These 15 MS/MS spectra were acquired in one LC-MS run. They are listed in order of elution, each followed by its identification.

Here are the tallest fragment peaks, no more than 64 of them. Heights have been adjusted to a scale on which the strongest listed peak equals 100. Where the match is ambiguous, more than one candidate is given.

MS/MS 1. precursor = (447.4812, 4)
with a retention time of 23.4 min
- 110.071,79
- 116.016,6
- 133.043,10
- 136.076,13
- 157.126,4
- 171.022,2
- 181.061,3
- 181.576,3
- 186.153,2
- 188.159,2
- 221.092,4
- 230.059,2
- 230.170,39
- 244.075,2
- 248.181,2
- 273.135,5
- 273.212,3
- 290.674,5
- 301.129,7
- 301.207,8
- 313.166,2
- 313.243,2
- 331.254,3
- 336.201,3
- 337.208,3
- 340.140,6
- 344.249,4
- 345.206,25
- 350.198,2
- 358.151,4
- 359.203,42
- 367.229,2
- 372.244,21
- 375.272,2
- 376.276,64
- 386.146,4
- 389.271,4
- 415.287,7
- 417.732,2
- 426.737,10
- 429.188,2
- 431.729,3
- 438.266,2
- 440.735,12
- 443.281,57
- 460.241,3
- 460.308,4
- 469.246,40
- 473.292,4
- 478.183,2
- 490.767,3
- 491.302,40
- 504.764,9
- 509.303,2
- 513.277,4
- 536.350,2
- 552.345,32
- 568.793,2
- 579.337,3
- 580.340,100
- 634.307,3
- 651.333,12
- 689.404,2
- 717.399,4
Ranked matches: {"(+229.16)-AAAHHYGAQC(+57.02)DK(+229.16)": "99%"}
Calculated mass: 1785.8986 Da
Precursor error: -1.6 ppm
Annotation: {"376.276": "y1", "491.302": "y2", "651.333": "y3", "301.207": "b1", "372.244": "b2", "443.281": "b3", "580.340": "b4", "290.674": "b4 2+", "717.399": "b5", "359.203": "b5 2+", "440.735": "b6 2+", "469.246": "b7 2+", "313.166": "b7 3+", "504.764": "b8 2+", "568.793": "b9 2+", "473.292": "y2-H2O", "634.307": "y3-NH3", "350.198": "b5-H2O 2+", "431.729": "b6-H2O 2+", "460.241": "b7-H2O 2+", "273.212": "a1", "344.249": "a2", "415.287": "a3", "552.345": "a4", "689.404": "a5", "221.092": "internal YG", "273.135": "internal HY-CO", "301.129": "internal HY", "358.151": "internal HYG", "429.188": "internal HYGA", "110.071": "imm H", "133.043": "imm C(cam)", "136.076": "imm Y", "230.170": "cleaved tag"}

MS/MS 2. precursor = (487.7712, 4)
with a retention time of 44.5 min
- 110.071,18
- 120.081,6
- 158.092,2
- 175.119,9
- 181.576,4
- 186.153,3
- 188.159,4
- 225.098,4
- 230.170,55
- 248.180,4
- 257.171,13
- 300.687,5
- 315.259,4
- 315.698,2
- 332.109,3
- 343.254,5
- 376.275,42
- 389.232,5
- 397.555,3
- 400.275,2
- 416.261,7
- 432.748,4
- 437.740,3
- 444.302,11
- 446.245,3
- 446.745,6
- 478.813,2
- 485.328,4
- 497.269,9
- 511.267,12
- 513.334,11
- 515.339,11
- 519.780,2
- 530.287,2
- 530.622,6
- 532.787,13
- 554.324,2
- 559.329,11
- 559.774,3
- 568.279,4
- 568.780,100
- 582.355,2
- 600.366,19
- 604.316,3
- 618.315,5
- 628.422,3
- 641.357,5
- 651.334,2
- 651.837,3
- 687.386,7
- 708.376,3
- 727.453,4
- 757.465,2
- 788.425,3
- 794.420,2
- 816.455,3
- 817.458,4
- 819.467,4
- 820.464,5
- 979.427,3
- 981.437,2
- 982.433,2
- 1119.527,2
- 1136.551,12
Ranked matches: {"(+229.16)-RQGSFSEDVISHK(+229.16)": "99%"}
Calculated mass: 1947.0580 Da
Precursor error: -1.2 ppm
Annotation: {"376.275": "y1", "513.334": "y2", "257.171": "y2 2+", "600.366": "y3", "300.687": "y3 2+", "446.745": "b6 2+", "511.267": "b7 2+", "1136.551": "b8", "568.780": "b8 2+", "618.315": "b9 2+", "582.355": "y3-H2O", "554.324": "b3-NH3", "641.357": "b4-NH3", "788.425": "b5-NH3", "437.740": "b6-H2O 2+", "1119.527": "b8-NH3", "559.774": "b8-H2O 2+", "225.098": "internal SH", "332.109": "internal SED", "110.071": "imm H", "120.081": "imm F", "230.170": "cleaved tag"}

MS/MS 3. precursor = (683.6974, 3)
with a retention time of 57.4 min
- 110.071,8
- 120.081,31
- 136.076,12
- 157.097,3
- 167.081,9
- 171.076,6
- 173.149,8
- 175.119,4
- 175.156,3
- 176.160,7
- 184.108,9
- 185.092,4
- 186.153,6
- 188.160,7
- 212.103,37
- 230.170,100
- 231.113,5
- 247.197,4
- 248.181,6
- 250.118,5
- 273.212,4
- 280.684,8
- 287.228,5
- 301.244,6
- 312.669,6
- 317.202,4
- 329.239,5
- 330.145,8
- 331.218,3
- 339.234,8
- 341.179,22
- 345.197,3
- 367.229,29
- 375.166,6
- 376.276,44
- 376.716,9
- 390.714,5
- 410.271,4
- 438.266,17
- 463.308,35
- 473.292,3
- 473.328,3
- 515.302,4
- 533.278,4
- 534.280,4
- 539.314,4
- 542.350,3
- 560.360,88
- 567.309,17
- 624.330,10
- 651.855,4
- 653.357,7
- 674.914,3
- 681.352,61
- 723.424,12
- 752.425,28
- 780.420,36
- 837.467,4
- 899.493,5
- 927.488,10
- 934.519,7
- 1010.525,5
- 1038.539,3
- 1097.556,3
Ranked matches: {"(+229.16)-HAEGGVFTSPNYPSK(+229.16)": "99%"}
Calculated mass: 2048.0733 Da
Precursor error: -1.4 ppm
Annotation: {"376.276": "y1", "463.308": "y2", "560.360": "y3", "280.684": "y3 2+", "723.424": "y4", "837.467": "y5", "934.519": "y6", "367.229": "b1", "438.266": "b2", "567.309": "b3", "624.330": "b4", "312.669": "b4 2+", "681.352": "b5", "341.179": "b5 2+", "780.420": "b6", "390.714": "b6 2+", "927.488": "b7", "542.350": "y3-H2O", "1010.525": "b8-H2O", "1097.556": "b9-H2O", "339.234": "a1", "410.271": "a2", "539.314": "a3", "653.357": "a5", "752.425": "a6", "899.493": "a7", "157.097": "internal GV", "167.081": "internal SP-H2O", "184.108": "internal PN-CO", "185.092": "internal SP", "212.103": "internal PN", "375.166": "internal PNY", "110.071": "imm H", "120.081": "imm F", "136.076": "imm Y", "230.170": "cleaved tag"}

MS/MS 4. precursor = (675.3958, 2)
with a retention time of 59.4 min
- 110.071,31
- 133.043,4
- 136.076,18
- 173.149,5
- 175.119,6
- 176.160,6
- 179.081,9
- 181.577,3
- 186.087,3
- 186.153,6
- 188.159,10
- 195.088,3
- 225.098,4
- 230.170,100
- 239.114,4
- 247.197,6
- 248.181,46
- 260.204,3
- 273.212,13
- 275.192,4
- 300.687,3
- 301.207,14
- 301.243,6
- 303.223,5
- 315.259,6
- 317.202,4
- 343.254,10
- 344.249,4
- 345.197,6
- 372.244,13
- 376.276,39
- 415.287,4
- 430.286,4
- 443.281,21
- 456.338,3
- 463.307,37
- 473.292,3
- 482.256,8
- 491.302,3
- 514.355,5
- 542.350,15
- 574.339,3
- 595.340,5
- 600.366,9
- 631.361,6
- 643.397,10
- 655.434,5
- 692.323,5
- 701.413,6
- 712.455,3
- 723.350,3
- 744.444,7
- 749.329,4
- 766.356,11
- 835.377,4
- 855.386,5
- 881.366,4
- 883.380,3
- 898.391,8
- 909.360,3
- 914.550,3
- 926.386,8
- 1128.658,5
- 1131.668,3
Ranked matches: {"(+229.16)-AAAVLGM(+15.99)DK(+229.16)": "99%"}
Calculated mass: 1348.7790 Da
Precursor error: -1.5 ppm
Annotation: {"376.276": "y1", "491.302": "y2", "301.207": "b1", "372.244": "b2", "443.281": "b3", "542.350": "b4", "655.434": "b5", "712.455": "b6", "473.292": "y2-H2O", "574.339": "y3-CH4SO", "631.361": "y4-CH4SO", "744.444": "y5-CH4SO", "914.550": "y7-CH4SO", "273.212": "a1", "344.249": "a2", "415.287": "a3", "514.355": "a4", "643.397": "precursor-CH4SO 2+", "230.170": "cleaved tag"}

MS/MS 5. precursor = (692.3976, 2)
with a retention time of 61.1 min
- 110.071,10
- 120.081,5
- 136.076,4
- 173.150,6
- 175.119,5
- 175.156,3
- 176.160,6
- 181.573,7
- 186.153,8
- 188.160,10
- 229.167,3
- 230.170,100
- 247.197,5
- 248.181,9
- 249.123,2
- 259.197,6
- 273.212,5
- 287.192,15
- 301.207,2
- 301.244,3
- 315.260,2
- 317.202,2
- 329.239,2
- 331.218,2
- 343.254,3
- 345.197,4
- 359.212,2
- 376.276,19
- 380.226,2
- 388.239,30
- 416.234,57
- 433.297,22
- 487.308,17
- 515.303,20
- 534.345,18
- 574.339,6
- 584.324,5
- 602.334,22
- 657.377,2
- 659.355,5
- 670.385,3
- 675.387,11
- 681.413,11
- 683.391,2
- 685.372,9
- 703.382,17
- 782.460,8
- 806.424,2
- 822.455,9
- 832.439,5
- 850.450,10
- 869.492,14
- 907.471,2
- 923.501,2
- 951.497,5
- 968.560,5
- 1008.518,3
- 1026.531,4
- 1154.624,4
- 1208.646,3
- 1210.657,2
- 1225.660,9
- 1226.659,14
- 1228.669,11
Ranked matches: {"(+229.16)-GEVSTFTGK(+229.16)": "99%"}
Calculated mass: 1382.7811 Da
Precursor error: -0.3 ppm
Annotation: {"376.276": "y1", "433.297": "y2", "534.345": "y3", "681.413": "y4", "782.460": "y5", "869.492": "y6", "968.560": "y7", "287.192": "b1", "416.234": "b2", "515.303": "b3", "602.334": "b4", "703.382": "b5", "850.450": "b6", "951.497": "b7", "1008.518": "b8", "584.324": "b4-H2O", "685.372": "b5-H2O", "832.439": "b6-H2O", "259.197": "a1", "388.239": "a2", "487.308": "a3", "574.339": "a4", "675.387": "a5", "822.455": "a6", "923.501": "a7", "683.391": "precursor-H2O 2+", "249.123": "internal TF", "120.081": "imm F", "230.170": "cleaved tag"}

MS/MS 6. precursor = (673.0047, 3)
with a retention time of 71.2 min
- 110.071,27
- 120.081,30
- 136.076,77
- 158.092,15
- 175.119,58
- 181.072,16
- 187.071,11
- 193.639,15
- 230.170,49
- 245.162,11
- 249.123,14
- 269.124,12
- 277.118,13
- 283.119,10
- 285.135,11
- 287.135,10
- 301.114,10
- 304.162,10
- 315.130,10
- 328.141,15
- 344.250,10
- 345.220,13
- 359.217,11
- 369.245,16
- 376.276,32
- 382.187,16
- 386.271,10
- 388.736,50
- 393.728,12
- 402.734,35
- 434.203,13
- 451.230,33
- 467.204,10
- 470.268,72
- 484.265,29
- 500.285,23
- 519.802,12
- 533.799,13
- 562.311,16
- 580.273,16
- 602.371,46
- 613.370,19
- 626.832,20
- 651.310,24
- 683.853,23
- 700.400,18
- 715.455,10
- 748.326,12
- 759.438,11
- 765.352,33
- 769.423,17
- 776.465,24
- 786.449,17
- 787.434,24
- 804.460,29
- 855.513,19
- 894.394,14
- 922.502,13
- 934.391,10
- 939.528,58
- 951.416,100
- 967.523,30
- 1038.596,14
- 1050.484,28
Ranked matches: {"(+229.16)-RMISSYVGENAEFER": "99%"}
Calculated mass: 2015.9938 Da
Precursor error: -0.7 ppm
Annotation: {"175.119": "y1", "304.162": "y2", "451.230": "y3", "580.273": "y4", "651.310": "y5", "765.352": "y6", "894.394": "y7", "951.416": "y8", "1050.484": "y9", "386.271": "b1", "193.639": "b1 2+", "359.217": "b4 2+", "804.460": "b5", "402.734": "b5 2+", "967.523": "b6", "484.265": "b6 2+", "533.799": "b7 2+", "562.311": "b8 2+", "626.832": "b9 2+", "683.853": "b10 2+", "158.092": "y1-NH3", "287.135": "y2-NH3", "434.203": "y3-NH3", "748.326": "y6-NH3", "934.391": "y8-NH3", "467.204": "y8-H2O 2+", "500.285": "b2-NH3", "613.370": "b3-NH3", "700.400": "b4-NH3", "786.449": "b5-H2O", "787.434": "b5-NH3", "393.728": "b5-H2O 2+", "776.465": "a5", "939.528": "a6", "187.071": "internal GE", "249.123": "internal EF-CO", "277.118": "internal EF", "301.114": "internal GEN", "315.130": "internal ENA", "120.081": "imm F", "136.076": "imm Y", "230.170": "cleaved tag"}

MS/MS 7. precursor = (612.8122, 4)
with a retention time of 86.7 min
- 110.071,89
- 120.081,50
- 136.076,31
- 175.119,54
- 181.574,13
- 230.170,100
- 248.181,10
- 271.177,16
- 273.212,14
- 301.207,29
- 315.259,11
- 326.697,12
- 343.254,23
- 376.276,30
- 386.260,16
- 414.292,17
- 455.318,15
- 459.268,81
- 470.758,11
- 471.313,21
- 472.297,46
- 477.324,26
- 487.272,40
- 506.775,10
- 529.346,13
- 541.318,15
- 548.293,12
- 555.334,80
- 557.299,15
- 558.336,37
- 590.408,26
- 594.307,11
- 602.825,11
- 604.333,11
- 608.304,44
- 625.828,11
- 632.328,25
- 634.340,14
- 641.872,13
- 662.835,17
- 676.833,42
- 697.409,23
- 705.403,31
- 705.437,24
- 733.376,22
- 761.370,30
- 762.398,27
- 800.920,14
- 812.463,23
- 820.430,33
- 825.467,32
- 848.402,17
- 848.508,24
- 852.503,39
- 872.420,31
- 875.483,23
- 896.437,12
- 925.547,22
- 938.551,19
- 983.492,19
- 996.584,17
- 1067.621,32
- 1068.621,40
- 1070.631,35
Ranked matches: {"(+229.16)-IEC(+57.02)ESPNRHLYDFVGNIR": "99%"}
Calculated mass: 2447.2219 Da
Precursor error: -0.9 ppm
Annotation: {"175.119": "y1", "459.268": "y4", "558.336": "y5", "705.403": "y6", "820.430": "y7", "983.492": "y8", "800.920": "y13 2+", "343.254": "b1", "472.297": "b2", "632.328": "b3", "761.370": "b4", "848.402": "b5", "608.304": "b8 2+", "676.833": "b9 2+", "733.376": "b10 2+", "872.420": "b12 2+", "271.177": "y2-NH3", "315.259": "a1", "604.333": "a3", "110.071": "imm H", "120.081": "imm F", "136.076": "imm Y", "230.170": "cleaved tag"}

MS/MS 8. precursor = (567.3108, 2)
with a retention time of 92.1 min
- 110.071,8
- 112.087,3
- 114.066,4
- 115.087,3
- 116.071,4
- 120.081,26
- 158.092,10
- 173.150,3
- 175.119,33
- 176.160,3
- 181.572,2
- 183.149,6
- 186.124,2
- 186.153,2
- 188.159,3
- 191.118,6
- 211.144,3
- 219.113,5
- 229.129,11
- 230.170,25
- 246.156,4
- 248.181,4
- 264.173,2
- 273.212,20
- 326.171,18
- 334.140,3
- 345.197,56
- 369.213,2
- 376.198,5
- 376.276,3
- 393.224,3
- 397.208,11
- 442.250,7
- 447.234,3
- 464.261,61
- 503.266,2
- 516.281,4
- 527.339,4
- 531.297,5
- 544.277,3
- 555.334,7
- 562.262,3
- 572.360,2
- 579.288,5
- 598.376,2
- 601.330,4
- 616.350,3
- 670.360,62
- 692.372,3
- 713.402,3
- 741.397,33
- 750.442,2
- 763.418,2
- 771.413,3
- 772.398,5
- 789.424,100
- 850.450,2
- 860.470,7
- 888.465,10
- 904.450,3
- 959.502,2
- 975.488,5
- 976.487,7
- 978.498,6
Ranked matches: {"(+229.16)-DPLDAFAR": "99%"}
Calculated mass: 1132.6080 Da
Precursor error: -0.8 ppm
Annotation: {"175.119": "y1", "246.156": "y2", "393.224": "y3", "464.261": "y4", "579.288": "y5", "692.372": "y6", "789.424": "y7", "345.197": "b1", "442.250": "b2", "555.334": "b3", "670.360": "b4", "741.397": "b5", "888.465": "b6", "959.502": "b7", "158.092": "y1-NH3", "229.129": "y2-NH3", "376.198": "y3-NH3", "447.234": "y4-NH3", "562.262": "y5-NH3", "771.413": "y7-H2O", "772.398": "y7-NH3", "527.339": "a3", "713.402": "a5", "860.470": "a6", "183.149": "internal PL-CO", "191.118": "internal AF-CO", "211.144": "internal PL", "219.113": "internal AF", "326.171": "internal PLD", "334.140": "internal DAF", "397.208": "internal PLDA", "544.277": "internal PLDAF", "112.087": "imm R-NH3", "120.081": "imm F", "230.170": "cleaved tag"}

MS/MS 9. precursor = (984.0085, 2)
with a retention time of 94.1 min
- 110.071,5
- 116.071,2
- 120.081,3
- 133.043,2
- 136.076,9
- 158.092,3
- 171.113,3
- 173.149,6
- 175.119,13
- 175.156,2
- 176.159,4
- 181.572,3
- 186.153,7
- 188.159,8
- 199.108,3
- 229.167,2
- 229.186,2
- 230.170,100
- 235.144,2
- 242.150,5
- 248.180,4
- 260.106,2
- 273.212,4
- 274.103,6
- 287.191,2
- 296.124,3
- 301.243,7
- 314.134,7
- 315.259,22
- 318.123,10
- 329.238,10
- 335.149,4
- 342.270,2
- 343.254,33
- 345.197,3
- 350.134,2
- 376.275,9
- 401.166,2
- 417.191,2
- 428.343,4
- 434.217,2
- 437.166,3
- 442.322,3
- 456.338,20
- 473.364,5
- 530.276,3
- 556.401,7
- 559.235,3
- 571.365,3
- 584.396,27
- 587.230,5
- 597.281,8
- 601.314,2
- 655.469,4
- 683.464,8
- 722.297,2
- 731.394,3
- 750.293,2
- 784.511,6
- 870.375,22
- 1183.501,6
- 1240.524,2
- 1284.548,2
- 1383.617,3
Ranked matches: {"(+229.16)-LLQVTPTDSGEYVC(+57.02)R": "99%"}
Calculated mass: 1966.0033 Da
Precursor error: -0.4 ppm
Annotation: {"175.119": "y1", "335.149": "y2", "434.217": "y3", "597.281": "y4", "870.375": "y7", "1183.501": "y10", "1284.548": "y11", "1383.617": "y12", "343.254": "b1", "456.338": "b2", "584.396": "b3", "683.464": "b4", "784.511": "b5", "158.092": "y1-NH3", "318.123": "y2-NH3", "417.191": "y3-NH3", "315.259": "a1", "428.343": "a2", "556.401": "a3", "655.469": "a4", "171.113": "internal TP-CO", "199.108": "internal TP", "242.150": "internal LQ", "260.106": "internal VC(+57.02)", "274.103": "internal SGE", "296.124": "internal PTD-H2O", "314.134": "internal PTD", "350.134": "internal GEY", "401.166": "internal PTDS", "437.166": "internal SGEY", "587.230": "internal PTDSGE", "133.043": "imm C(cam)", "136.076": "imm Y", "230.170": "cleaved tag"}

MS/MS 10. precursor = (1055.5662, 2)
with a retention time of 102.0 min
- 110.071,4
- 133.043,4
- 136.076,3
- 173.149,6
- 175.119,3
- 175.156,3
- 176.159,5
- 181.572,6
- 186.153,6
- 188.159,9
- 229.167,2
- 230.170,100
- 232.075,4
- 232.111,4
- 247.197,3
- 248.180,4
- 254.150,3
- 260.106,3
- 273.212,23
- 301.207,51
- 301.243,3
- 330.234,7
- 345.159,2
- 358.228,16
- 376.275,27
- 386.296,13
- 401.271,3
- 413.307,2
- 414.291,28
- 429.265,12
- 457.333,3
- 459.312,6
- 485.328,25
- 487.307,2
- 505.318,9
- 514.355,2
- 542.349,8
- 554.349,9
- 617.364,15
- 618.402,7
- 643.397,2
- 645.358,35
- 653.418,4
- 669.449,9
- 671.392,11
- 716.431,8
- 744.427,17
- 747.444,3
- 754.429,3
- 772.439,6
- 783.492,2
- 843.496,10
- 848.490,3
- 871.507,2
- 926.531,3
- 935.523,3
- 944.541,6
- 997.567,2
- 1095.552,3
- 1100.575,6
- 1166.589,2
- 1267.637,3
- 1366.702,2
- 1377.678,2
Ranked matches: {"(+229.16)-AIAC(+57.02)VVTAC(+57.02)STELEK(+229.16)": "99%"}
Calculated mass: 2109.1216 Da
Precursor error: -1.8 ppm
Annotation: {"376.275": "y1", "505.318": "y2", "618.402": "y3", "747.444": "y4", "848.490": "y5", "935.523": "y6", "1095.552": "y7", "1166.589": "y8", "1267.637": "y9", "1366.702": "y10", "301.207": "b1", "414.291": "b2", "485.328": "b3", "645.358": "b4", "744.427": "b5", "843.496": "b6", "944.541": "b7", "487.307": "y2-H2O", "926.531": "b7-H2O", "997.567": "b8-H2O", "273.212": "a1", "386.296": "a2", "457.333": "a3", "617.364": "a4", "716.431": "a5", "232.075": "internal AC(+57.02)", "232.111": "internal C(+57.02)V-CO", "260.106": "internal C(+57.02)V", "345.159": "internal IAC(+57.02)", "133.043": "imm C(cam)", "230.170": "cleaved tag"}

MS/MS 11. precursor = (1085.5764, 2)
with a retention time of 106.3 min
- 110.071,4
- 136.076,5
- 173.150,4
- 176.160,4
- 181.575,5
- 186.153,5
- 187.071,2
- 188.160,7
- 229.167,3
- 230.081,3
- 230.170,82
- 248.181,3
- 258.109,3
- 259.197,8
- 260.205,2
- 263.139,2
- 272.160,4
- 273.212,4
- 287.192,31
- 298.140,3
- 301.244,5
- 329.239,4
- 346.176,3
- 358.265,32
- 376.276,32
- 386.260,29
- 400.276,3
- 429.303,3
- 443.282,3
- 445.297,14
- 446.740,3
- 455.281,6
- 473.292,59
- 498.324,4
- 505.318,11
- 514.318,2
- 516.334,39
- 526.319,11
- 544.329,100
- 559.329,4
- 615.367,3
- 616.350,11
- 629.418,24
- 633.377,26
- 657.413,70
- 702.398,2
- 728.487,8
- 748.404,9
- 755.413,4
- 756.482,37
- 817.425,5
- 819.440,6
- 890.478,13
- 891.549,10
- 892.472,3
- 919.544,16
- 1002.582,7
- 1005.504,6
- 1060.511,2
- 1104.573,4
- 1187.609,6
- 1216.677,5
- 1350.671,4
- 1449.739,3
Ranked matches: {"(+229.16)-GVSAIVYM(+15.99)VDAADQEK(+229.16)": "99%"}
Calculated mass: 2169.1393 Da
Precursor error: -0.5 ppm
Annotation: {"376.276": "y1", "505.318": "y2", "633.377": "y3", "748.404": "y4", "819.440": "y5", "890.478": "y6", "1005.504": "y7", "1104.573": "y8", "287.192": "b1", "386.260": "b2", "473.292": "b3", "544.329": "b4", "657.413": "b5", "756.482": "b6", "919.544": "b7", "615.367": "y3-H2O", "616.350": "y3-NH3", "1187.609": "y9-CH4SO", "1350.671": "y10-CH4SO", "1449.739": "y11-CH4SO", "455.281": "b3-H2O", "526.319": "b4-H2O", "1002.582": "b8-CH4SO", "1216.677": "b10-CH4SO", "259.197": "a1", "358.265": "a2", "445.297": "a3", "516.334": "a4", "629.418": "a5", "728.487": "a6", "891.549": "a7", "187.071": "internal DA", "258.109": "internal QE", "263.139": "internal VY", "272.160": "internal SAI", "136.076": "imm Y", "230.170": "cleaved tag"}

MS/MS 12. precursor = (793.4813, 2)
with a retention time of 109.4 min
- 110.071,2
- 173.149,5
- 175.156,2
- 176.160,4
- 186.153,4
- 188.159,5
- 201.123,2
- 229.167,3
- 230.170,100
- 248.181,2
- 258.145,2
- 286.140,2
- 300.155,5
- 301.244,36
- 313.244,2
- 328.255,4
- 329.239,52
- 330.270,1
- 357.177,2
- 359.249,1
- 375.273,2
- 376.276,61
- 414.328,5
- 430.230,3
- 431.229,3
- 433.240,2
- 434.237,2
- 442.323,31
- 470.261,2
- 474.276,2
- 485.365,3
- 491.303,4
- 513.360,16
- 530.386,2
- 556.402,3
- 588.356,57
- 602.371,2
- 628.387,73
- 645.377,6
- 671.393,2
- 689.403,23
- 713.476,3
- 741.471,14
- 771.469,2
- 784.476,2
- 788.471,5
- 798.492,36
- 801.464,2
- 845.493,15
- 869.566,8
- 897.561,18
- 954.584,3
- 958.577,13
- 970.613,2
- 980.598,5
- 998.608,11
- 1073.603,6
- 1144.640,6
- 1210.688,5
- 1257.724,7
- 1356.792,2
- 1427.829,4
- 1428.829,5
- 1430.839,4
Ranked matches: {"(+229.16)-VLADLGVTPDK(+229.16)": "99%"}
Calculated mass: 1584.9493 Da
Precursor error: -0.8 ppm
Annotation: {"376.276": "y1", "491.303": "y2", "588.356": "y3", "689.403": "y4", "788.471": "y5", "845.493": "y6", "958.577": "y7", "1073.603": "y8", "1144.640": "y9", "1257.724": "y10", "329.239": "b1", "442.323": "b2", "513.360": "b3", "628.387": "b4", "741.471": "b5", "798.492": "b6", "897.561": "b7", "998.608": "b8", "1210.688": "b10", "359.249": "y1-NH3", "474.276": "y2-NH3", "671.393": "y4-H2O", "980.598": "b8-H2O", "301.244": "a1", "414.328": "a2", "485.365": "a3", "713.476": "a5", "869.566": "a7", "970.613": "a8", "784.476": "precursor-H2O 2+", "201.123": "internal VT", "258.145": "internal GVT", "286.140": "internal DLG", "300.155": "internal LAD", "357.177": "internal ADLG", "230.170": "cleaved tag"}

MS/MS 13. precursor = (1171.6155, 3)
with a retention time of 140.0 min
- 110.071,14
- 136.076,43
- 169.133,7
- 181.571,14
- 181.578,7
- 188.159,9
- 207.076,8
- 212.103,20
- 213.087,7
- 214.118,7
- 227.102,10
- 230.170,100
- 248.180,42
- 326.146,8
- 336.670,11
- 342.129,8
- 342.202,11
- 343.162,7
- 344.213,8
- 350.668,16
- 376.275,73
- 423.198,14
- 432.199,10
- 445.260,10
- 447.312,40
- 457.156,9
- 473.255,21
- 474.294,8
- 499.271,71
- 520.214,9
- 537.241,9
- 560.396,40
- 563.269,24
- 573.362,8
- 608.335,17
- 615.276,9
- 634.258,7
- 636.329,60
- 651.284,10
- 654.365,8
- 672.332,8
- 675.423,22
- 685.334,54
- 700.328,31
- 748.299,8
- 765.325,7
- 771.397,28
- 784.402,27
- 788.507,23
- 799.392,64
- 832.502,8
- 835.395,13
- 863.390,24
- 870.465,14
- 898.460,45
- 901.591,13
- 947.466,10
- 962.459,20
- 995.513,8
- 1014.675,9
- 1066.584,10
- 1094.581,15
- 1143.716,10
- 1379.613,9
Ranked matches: {"(+229.16)-M(+15.99)ADHYVPVPGGPNNNNYANVELILDIAK(+229.16)": "90%"}
Calculated mass: 3511.8175 Da
Precursor error: +2.0 ppm
Annotation: {"376.275": "y1", "447.312": "y2", "560.396": "y3", "675.423": "y4", "788.507": "y5", "901.591": "y6", "1014.675": "y7", "1143.716": "y8", "563.269": "b3", "700.328": "b4", "350.668": "b4 2+", "863.390": "b5", "432.199": "b5 2+", "962.459": "b6", "685.334": "b11 2+", "499.271": "b3-CH4SO", "636.329": "b4-CH4SO", "799.392": "b5-CH4SO", "423.198": "b5-H2O 2+", "898.460": "b6-CH4SO", "995.513": "b7-CH4SO", "1094.581": "b8-CH4SO", "672.332": "a4", "835.395": "a5", "212.103": "internal PGG", "326.146": "internal PNN", "342.202": "internal VEL", "343.162": "internal NVE", "537.241": "internal PGGPNN", "110.071": "imm H", "136.076": "imm Y", "230.170": "cleaved tag"}

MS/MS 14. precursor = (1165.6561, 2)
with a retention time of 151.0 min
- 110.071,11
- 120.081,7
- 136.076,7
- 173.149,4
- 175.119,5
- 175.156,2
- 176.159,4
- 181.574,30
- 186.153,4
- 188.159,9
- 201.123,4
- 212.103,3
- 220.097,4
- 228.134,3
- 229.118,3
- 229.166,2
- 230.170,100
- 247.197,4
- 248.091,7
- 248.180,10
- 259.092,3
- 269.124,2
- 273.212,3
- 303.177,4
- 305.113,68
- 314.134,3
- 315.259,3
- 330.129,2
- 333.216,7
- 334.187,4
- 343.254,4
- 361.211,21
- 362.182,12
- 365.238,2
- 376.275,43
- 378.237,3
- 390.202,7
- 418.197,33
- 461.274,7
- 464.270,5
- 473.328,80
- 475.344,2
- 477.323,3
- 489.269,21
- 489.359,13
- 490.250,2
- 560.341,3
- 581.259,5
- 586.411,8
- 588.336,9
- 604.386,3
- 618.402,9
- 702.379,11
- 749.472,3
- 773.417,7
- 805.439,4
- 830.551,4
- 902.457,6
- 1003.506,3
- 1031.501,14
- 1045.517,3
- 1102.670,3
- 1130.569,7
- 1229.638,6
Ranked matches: {"(+229.16)-MQVNAEEVVVGDLVEIK(+229.16)": "99%"}
Calculated mass: 2329.2969 Da
Precursor error: +0.3 ppm
Annotation: {"376.275": "y1", "489.359": "y2", "618.402": "y3", "830.551": "y5", "361.211": "b1", "489.269": "b2", "588.336": "b3", "702.379": "b4", "773.417": "b5", "902.457": "b6", "1031.501": "b7", "1130.569": "b8", "1229.638": "b9", "333.216": "a1", "461.274": "a2", "560.341": "a3", "1003.506": "a7", "330.129": "internal AEE", "230.170": "cleaved tag"}

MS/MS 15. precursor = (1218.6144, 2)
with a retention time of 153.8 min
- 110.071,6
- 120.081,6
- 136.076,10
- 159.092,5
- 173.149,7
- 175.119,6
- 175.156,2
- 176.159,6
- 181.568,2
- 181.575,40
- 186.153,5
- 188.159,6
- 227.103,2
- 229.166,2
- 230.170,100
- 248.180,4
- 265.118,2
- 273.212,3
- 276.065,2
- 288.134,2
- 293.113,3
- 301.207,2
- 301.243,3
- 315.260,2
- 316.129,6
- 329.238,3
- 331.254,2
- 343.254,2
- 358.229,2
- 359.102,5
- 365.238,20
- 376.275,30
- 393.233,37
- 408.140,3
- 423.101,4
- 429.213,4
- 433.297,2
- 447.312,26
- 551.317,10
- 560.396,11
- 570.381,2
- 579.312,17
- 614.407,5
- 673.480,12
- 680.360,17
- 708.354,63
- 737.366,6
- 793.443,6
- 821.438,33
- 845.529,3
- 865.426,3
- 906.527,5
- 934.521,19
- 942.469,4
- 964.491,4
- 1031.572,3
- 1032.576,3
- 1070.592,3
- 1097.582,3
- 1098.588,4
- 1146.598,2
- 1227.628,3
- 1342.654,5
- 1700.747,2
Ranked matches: {"(+229.16)-YWELIYEDC(+57.02)M(+15.99)DLIAK(+229.16)": "99%"}
Calculated mass: 2435.2159 Da
Precursor error: -0.7 ppm
Annotation: {"376.275": "y1", "447.312": "y2", "560.396": "y3", "673.480": "y4", "393.233": "b1", "579.312": "b2", "708.354": "b3", "821.438": "b4", "934.521": "b5", "1097.582": "b6", "1031.572": "y7-CH4SO", "1146.598": "y8-CH4SO", "365.238": "a1", "551.317": "a2", "680.360": "a3", "793.443": "a4", "906.527": "a5", "265.118": "internal YE-CO", "276.065": "internal DC(+57.02)", "288.134": "internal WE-CO", "293.113": "internal YE", "316.129": "internal WE", "408.140": "internal YED", "423.101": "internal DC(+57.02)M(+15.99)", "429.213": "internal WEL", "136.076": "imm Y", "159.092": "imm W", "230.170": "cleaved tag", "1032.576": "y7-CH4SO 13C"}

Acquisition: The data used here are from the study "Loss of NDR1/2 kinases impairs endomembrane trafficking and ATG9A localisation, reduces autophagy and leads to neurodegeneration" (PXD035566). Sampled organism(s): Mus musculus. Sample details: strain: C57BL/6J background; material: hippocampus; time: postnatal day 20; extract: total proteome (phospho-enrichment flow-through), high-pH reversed-phase fraction; tmt mix: 5 control and 5 Ndr1/2 double knockout hippocampi; fraction: high-pH fraction 4. Enzyme: trypsin. Instrument: Orbitrap Eclipse, HCD.